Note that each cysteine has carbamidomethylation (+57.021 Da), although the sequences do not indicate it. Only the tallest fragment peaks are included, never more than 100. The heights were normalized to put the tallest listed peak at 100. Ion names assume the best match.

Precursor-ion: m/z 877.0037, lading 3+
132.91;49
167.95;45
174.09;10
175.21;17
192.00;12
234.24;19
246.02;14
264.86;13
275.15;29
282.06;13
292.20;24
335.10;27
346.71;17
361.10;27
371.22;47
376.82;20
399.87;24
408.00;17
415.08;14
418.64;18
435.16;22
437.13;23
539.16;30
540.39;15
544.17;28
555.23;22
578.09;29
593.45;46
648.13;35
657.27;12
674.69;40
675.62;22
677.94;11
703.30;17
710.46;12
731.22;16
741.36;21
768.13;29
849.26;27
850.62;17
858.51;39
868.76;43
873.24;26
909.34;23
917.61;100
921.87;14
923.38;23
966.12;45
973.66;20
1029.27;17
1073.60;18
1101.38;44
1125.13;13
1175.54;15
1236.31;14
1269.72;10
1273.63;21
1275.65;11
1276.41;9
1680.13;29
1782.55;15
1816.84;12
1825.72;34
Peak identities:
| m/z | ion |
|---|---|
| 917.61 | y16++ |
| 966.12 | y17++ |
| 167.95 | y2++ |
| 868.76 | y15++ |
| 539.16 | b4 |
| 578.09 | y4 |
| 335.10 | y2 |
| 849.26 | y7 |
| 175.21 | y1 |
| 731.22 | y12++ |
| 677.94 | b12++ |
Putative IDs:
- YTCNCPPGFAGEHCEGDVNECR: 0.99
Mods: only the fixed ones
Theoretical neutral mass: 2627.9886 Da
Share of listed intensity explained: 26%
Cleavages seen: 10 of 21
Source protein: Neurogenic locus notch homolog protein 2 precursor (notch2, F1RCH4)
Precursor neutral mass: 2627.989 Da
Residues whose order the peaks leave open: Y1-N4, G8-A10, G11-E12, H13-E15, G16-V18, N19-E20

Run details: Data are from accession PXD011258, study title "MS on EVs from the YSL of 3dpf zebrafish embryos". The sample derives from Danio rerio. Protein cleavage by trypsin. Data were collected with HCD fragmentation on LTQ Orbitrap. Fragment m/z values are accurate only to about 0.5.